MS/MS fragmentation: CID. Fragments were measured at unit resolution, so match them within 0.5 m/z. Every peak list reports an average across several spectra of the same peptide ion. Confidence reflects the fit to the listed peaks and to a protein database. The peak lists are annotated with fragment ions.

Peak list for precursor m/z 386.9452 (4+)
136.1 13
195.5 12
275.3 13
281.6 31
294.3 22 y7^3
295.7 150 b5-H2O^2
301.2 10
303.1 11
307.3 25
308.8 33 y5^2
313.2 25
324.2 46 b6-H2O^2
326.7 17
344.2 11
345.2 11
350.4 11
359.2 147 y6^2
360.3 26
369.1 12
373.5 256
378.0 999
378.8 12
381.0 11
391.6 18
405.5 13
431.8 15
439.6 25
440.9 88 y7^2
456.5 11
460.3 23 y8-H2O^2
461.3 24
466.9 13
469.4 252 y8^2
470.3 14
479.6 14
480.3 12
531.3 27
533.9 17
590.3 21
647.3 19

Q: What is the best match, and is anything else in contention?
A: EVHIEGYTPEDKK
Confidence: high

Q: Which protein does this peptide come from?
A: Probable Fe(2+)-trafficking protein (yggX, P0A8P3), residues 79 to 91.

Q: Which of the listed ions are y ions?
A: y5, y6, y7 and y8.

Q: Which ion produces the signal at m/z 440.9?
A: The ion y7^2 accounts for m/z 440.9: the last 7 residues (YTPEDKK), charge 2+.